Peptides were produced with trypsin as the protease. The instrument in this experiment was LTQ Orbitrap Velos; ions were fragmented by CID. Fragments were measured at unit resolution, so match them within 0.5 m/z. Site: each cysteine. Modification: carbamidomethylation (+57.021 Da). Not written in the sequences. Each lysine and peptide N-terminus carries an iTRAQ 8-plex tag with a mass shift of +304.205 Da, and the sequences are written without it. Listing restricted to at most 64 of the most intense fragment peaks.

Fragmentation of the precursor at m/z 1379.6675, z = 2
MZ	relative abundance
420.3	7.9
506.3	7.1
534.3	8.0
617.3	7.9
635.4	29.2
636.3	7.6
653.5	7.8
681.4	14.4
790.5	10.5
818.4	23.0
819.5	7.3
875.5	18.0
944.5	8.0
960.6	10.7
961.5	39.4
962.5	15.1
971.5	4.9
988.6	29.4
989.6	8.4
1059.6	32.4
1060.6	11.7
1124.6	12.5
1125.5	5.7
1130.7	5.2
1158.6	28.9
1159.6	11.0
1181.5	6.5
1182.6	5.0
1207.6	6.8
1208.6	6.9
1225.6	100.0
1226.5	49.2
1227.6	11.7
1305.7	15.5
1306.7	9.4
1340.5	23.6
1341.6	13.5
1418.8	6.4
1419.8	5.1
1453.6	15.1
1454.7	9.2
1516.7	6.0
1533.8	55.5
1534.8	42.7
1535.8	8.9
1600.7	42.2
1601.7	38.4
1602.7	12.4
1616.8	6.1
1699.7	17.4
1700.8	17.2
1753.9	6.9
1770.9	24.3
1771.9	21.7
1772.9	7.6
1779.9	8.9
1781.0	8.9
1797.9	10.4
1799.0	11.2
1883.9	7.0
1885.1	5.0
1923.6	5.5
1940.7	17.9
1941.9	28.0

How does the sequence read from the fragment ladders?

Given a precursor m/z of 1379.6675 and a charge of 2+, the neutral mass equals 2757.320 Da.

y ions in order from the C-terminus, measured from water plus a proton (19.018):
y(n) 506.3: +487.3 = an unread stretch
y(n) 635.4: +129.1 = E
y(n) 961.5: +326.1 = a mass that would fit Y + Y
y(n) 1124.6: +163.1 = Y
y(n) 1225.6: +101.0 = T
y(n) 1340.5: +114.9 = D
y(n) 1453.6: +113.1 = L/I
y(n) 1600.7: +147.1 = F
y(n) 1699.7: +99.0 = V
y(n) 1770.9: +71.2 = A
y(n) 1883.9: +113.0 = L/I
Intact peptide (MH+) less the final y ion: 874.4 = an unread stretch

The b series is read from the N-terminus and starts from a proton (1.007):
b1 420.3: +419.3 = D with the terminal +304.21
b2 534.3: +114.0 = N
b3 681.4: +147.1 = F
b4 818.4: +137.0 = H
b5 875.5: +57.1 = G
b6 988.6: +113.1 = L/I
b7 1059.6: +71.0 = A
b8 1158.6: +99.0 = V
b9 1305.7: +147.1 = F
b10 1418.8: +113.1 = L/I
b11 1533.8: +115.0 = D
b13 1797.9: +264.1 = a gap, perhaps T + Y

So far the sequence reads DNFHGLAVFLDTY{326.1}E{487.3}, with masses in place of the unread parts. I and L are not distinguished.

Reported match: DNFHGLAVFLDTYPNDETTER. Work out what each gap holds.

326.1: PND, 326.123 by calculation
487.3: TTER, 487.239 by calculation
Its calculated mass is 2757.319 Da, and the precursor gives 2757.320.

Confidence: confident, 99%
What each peak is:
m/z 420.3: b1
m/z 506.3: y4
m/z 534.3: b2
m/z 617.3: y5-H2O
m/z 635.4: y5
m/z 636.3: y5 13C
m/z 653.5: a3
m/z 681.4: b3
m/z 790.5: a4
m/z 818.4: b4
m/z 819.5: b4 13C
m/z 875.5: b5
m/z 944.5: y8-NH3
m/z 960.6: a6
m/z 961.5: y8
m/z 962.5: y8 13C
m/z 971.5: b6-NH3
m/z 988.6: b6
m/z 989.6: b6 13C
m/z 1059.6: b7
m/z 1060.6: b7 13C
m/z 1124.6: y9
m/z 1125.5: y9 13C
m/z 1130.7: a8
m/z 1158.6: b8
m/z 1159.6: b8 13C
m/z 1207.6: y10-H2O
m/z 1208.6: y10-NH3
m/z 1225.6: y10
m/z 1226.5: y10 13C
m/z 1305.7: b9
m/z 1306.7: b9 13C
m/z 1340.5: y11
m/z 1341.6: y11 13C
m/z 1418.8: b10
m/z 1419.8: b10 13C
m/z 1453.6: y12
m/z 1454.7: y12 13C
m/z 1516.7: b11-NH3
m/z 1533.8: b11
m/z 1534.8: b11 13C
m/z 1600.7: y13
m/z 1601.7: y13 13C
m/z 1616.8: b12-H2O
m/z 1699.7: y14
m/z 1700.8: y14 13C
m/z 1753.9: y15-NH3
m/z 1770.9: y15
m/z 1771.9: y15 13C
m/z 1779.9: b13-H2O
m/z 1797.9: b13
m/z 1799.0: b13 13C
m/z 1883.9: y16